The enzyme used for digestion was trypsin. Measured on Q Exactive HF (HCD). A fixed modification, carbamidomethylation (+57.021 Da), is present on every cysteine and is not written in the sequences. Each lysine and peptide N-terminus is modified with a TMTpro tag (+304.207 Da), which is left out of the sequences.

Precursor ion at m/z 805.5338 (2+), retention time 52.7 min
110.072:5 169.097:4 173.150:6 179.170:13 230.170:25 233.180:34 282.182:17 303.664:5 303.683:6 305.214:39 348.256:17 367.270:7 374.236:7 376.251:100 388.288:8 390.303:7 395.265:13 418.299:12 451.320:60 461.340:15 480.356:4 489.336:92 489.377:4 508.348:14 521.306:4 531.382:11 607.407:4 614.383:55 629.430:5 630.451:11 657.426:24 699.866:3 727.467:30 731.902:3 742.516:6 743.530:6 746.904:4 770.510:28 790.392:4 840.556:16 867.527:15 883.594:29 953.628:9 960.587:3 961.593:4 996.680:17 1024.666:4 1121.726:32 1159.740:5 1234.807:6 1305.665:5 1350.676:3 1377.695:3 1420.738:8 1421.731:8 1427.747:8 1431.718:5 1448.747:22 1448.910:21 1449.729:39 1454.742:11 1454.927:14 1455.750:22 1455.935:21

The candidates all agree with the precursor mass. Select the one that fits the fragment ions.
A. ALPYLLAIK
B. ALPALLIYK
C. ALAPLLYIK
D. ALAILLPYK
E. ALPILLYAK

B, sequence ALPALLIYK. A count of matched b and y ions gives 7 for A, 15 for B, 12 for C, 8 for D and 7 for E.

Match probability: 0.99
Interpreted peaks: 376.251 -> b1, 489.336 -> b2, 451.320 -> y1, 614.383 -> y2, 305.214 -> whole tag, 1121.726 -> y7, 727.467 -> y3, 883.594 -> b6, 770.510 -> b5, 657.426 -> b4, 996.680 -> b7, 348.256 -> a1, 282.182 -> internal-LPA, 840.556 -> y4, 461.340 -> a2, 508.348 -> internal-PALLI, 395.265 -> internal-LPAL, 953.628 -> y5, 742.516 -> a5, 1234.807 -> y8, 629.430 -> a4, 1159.740 -> b8, 1024.666 -> y6, 169.097 -> internal-PA